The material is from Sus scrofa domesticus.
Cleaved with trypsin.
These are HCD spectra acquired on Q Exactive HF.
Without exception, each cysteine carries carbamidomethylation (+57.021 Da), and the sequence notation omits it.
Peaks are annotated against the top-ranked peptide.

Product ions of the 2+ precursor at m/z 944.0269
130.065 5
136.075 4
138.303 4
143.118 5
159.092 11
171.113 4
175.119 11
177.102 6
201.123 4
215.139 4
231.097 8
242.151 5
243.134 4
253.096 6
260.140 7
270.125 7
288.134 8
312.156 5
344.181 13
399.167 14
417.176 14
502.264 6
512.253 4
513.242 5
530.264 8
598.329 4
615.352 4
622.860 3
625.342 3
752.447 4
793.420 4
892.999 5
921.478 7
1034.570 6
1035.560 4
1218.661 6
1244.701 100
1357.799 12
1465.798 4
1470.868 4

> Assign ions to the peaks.
175.119 y1 +R; 793.420 y6; 921.478 y7 +Q; 1034.570 y8 +L; 1244.701 y10 +PL; 622.860 y10++; 1357.799 y11 +L; 1470.868 y12 +L; 288.134 b2 +WT; 417.176 b3 +E; 530.264 b4 +L; 270.125 b2-H2O; 399.167 b3-H2O; 512.253 b4-H2O; 625.342 b5-H2O; 260.140 a2; 502.264 a4; 215.139 internal EL-CO; 231.097 internal TE; 242.151 internal LQ; 243.134 internal EL; 344.181 internal TEL; 136.075 imm. Y; 159.092 imm. W

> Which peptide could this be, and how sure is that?
WTELLPLLQQYEVVR (0.99)

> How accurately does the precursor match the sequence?
m/z (calc) = 944.0224; error = +4.8 ppm.

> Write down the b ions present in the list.
b2, b3 and b4.

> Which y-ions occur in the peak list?
y1, y6, y7, y8, y10, y11 and y12.

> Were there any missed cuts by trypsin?
There are none.